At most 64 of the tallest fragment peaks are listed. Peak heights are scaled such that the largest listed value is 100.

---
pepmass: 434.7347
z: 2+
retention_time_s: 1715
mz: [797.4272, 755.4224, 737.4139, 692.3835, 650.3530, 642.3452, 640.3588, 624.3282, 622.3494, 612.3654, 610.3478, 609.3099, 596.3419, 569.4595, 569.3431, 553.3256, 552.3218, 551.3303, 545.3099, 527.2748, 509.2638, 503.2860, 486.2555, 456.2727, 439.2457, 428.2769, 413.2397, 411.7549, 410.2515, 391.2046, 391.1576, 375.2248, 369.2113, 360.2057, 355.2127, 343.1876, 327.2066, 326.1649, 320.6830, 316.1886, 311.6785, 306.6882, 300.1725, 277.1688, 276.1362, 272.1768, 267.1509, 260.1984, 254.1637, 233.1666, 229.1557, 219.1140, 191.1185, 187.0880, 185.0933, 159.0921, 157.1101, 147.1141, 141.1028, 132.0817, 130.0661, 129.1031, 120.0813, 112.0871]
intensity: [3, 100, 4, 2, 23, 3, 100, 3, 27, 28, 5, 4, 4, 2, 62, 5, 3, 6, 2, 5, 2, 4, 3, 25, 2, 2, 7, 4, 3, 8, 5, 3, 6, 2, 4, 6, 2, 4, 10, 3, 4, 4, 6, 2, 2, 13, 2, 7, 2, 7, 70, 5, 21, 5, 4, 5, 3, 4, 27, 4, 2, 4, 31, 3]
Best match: AFFQDLK
Confidence: highly likely, 90%
Alternatives: none
Mods: none; Calculated mass: 867.4491 Da; Precursor error: +6.7 ppm; Matched intensity: 15%; Bond coverage: 6 of 6; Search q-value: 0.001; Precursor neutral mass: 867.455 Da; Residues whose order the peaks leave open: none
Interpreted peaks: 120.08 = immonium F; 129.10 = y1-H2O; 147.11 = y1; 191.12 = a2; 219.11 = b2; 260.20 = y2; 375.22 = y3; 486.26 = y4-NH3; 503.29 = y4; 650.35 = y5; 797.43 = y6

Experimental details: Derived from Desulfofundulus sp. TPOSR. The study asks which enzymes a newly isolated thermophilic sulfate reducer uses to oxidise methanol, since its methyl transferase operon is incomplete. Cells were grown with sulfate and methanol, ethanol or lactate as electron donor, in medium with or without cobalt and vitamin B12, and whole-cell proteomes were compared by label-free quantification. The sample: strain: TPOSR (DSM 110707); genome: GCF_011393055.1; material: cells; treatment: lactate (20 mM) as electron donor; time: mid-exponential phase. Proteins were cut into peptides with trypsin. The instrument was Orbitrap Exploris 480, and the fragmentation method was HCD.